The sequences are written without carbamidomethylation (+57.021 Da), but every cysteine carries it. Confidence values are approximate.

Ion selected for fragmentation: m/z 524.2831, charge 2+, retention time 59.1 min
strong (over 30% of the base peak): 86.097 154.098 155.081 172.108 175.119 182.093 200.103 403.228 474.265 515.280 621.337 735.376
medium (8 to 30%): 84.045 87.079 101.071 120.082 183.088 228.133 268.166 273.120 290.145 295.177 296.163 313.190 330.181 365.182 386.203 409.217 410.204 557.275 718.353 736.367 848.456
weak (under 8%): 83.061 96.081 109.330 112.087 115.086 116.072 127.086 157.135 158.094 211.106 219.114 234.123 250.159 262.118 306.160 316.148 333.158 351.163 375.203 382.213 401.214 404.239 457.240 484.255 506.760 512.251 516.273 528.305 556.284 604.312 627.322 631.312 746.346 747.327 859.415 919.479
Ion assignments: 84.045 (Imm-Q-17); 86.097 (Imm-L/I); 101.071 (a1); 112.087 (Imm-R-17); 120.082 (Imm-F); 158.094 (y1-17); 172.108 (a2); 175.119 (y1); 182.093 (b2-18); 200.103 (b2); 219.114 (int(FA)); 228.133 (int(LN)); 234.123 (int(NF-28)); 262.118 (int(NF)); 273.120 (y2-17); 290.145 (y2); 295.177 (b3-18); 296.163 (b3-17); 313.190 (b3); 375.203 (int(LNF)); 386.203 (y3-17); 403.228 (y3); 409.217 (b4-18); 410.204 (b4-17); 457.240 (y4-17); 474.265 (y4); 515.280 (prec-18(2+)); 556.284 (b5-18); 557.275 (b5-17); 604.312 (y5-17); 621.337 (y5); 627.322 (b6-18); 718.353 (y6-17); 735.376 (y6); 848.456 (y7)
Peptide: QALNFALDR (prob. 0.99)
Mods: none
Formula: C46H74N14O14
Monoisotopic mass: 1046.5509 Da
Precursor error: +0.7 ppm
Explained intensity: 75%
Cleavages seen: 7 of 8
Source protein: Oligopeptide-binding protein AmiA (amiA, P18791)
Taxon: Streptococcus pneumoniae

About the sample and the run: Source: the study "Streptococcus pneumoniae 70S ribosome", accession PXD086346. Sample from Streptococcus pneumoniae TIGR4. Sample conditions: strain: TIGR4; material: purified 70S ribosome; extract: in-gel trypsin digest, three gel slices. The digestion used trypsin. Acquisition instrument: Q Exactive HF.